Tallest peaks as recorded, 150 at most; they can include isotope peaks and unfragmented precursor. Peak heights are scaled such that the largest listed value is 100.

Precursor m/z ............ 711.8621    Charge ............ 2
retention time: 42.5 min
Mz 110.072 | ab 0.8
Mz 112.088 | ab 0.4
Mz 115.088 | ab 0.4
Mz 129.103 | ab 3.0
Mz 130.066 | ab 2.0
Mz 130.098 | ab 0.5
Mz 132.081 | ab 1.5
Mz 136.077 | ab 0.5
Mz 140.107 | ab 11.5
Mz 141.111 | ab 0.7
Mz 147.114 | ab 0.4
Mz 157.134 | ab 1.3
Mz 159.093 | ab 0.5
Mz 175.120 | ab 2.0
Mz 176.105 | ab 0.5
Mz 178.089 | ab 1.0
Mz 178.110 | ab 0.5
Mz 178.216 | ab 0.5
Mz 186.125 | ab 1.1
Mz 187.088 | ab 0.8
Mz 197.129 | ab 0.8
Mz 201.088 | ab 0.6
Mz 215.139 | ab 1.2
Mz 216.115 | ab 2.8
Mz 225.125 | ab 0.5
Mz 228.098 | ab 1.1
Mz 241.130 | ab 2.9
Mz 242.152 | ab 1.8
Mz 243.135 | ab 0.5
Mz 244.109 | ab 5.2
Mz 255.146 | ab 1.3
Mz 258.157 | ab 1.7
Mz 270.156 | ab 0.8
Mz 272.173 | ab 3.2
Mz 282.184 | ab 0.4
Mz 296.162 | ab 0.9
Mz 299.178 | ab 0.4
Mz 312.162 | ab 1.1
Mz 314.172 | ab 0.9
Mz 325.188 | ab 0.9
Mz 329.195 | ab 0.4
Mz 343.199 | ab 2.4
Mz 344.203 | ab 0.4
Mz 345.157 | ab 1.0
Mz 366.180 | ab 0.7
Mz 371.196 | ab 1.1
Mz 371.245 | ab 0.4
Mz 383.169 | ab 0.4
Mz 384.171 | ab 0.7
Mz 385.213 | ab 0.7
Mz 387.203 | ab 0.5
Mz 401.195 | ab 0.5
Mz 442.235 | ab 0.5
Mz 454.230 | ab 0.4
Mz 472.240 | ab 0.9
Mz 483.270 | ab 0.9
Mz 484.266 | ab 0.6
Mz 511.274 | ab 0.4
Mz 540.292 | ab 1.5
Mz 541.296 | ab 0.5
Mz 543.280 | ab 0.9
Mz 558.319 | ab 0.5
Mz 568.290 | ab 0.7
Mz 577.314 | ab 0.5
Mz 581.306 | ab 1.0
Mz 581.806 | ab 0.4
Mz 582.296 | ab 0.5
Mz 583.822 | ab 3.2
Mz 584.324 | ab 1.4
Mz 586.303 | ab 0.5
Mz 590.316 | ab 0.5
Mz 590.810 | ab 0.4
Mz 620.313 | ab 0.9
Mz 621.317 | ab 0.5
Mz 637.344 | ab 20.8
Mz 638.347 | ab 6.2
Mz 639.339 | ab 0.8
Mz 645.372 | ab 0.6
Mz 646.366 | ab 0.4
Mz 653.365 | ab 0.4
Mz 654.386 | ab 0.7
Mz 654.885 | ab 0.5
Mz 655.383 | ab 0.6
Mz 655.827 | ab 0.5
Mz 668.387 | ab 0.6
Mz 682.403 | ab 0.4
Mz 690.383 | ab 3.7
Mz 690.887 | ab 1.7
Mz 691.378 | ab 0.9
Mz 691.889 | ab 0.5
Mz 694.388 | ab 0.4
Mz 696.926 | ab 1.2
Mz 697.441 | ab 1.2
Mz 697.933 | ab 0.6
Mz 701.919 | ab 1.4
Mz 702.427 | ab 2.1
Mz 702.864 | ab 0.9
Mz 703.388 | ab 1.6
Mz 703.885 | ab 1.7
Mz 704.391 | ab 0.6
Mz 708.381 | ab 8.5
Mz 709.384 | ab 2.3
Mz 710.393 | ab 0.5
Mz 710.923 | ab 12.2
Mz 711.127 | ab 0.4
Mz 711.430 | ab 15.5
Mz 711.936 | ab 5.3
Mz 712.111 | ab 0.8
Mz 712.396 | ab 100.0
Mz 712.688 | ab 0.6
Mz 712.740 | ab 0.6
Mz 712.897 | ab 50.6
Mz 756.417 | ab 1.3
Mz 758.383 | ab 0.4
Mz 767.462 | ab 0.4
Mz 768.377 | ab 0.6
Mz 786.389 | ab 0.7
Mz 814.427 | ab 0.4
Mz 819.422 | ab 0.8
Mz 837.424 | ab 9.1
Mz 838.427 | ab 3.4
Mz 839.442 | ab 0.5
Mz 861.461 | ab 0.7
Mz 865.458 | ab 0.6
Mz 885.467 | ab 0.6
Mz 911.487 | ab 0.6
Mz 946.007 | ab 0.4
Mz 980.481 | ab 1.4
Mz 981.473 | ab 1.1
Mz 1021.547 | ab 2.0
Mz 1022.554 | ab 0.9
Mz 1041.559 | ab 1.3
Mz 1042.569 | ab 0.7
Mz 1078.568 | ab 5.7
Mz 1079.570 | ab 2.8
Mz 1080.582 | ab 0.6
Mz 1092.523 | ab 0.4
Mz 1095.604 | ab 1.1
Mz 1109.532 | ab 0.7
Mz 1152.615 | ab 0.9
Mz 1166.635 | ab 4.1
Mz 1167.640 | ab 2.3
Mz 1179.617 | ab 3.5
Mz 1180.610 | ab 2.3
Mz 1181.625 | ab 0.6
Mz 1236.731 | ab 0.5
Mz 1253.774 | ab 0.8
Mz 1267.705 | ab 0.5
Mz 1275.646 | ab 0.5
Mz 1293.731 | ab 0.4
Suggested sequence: GWTGK(prop)EAPGPNPR
Estimated confidence: good, 90%
Elemental formula: C63H95N19O19
Monoisotopic mass: 1421.7052 Da
Bonds covered: 10 of 12
From protein: MTOR-associated protein MEAK7 (MEAK7, Q6P9B6)
Protein positions: 149-161
Species: Homo sapiens
Observed mass: 1421.710 Da
Order not fixed by the main ion series: G1-W2, P10-N11
What each peak is: 112.09 imm R-NH3 | 159.09 imm W | 175.12 y1 | 201.09 internal EA | 216.12 a2 | 242.15 internal GK(prop) | 244.11 b2 | 255.15 y2-NH3 | 272.17 y2 | 296.16 internal K(prop)E-H2O | 314.17 internal K(prop)E | 325.19 internal TGK(prop)-H2O | 343.20 internal TGK(prop) | 344.20 internal TGK(prop) 13C | 345.16 b3 | 366.18 internal PGPN | 371.20 internal GK(prop)E | 384.17 b4-H2O | 385.21 internal K(prop)EA | 442.24 internal GK(prop)EA | 472.24 internal TGK(prop)E | 483.27 y4 | 511.27 y9^2 | 540.29 y5 | 541.30 y5 13C | 568.29 b5-H2O | 581.31 y11-H2O^2 | 581.81 y11-H2O^2 13C | 586.30 b5 | 590.32 y11^2 | 620.31 y6-NH3 | 621.32 y6-NH3 13C | 637.34 y6 | 638.35 y6 13C | 702.86 precursor-H2O^2 | 708.38 y7 | 709.38 y7 13C | 710.39 y7 13C2 | 768.38 b7-H2O | 837.42 y8 | 838.43 y8 13C | 1021.55 y9 | 1022.55 y9 13C | 1078.57 y10 | 1079.57 y10 13C | 1080.58 y10 13C2 | 1179.62 y11 | 1180.61 y11 13C

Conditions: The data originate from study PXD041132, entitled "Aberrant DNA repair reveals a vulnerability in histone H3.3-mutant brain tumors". Taxonomy: Homo sapiens. Recorded for this sample: strain: U2OS; material: cells (histone gel bands from total extract). Digestion of the proteins employed trypsin. Note that the data were acquired on Q Exactive HF with HCD fragmentation.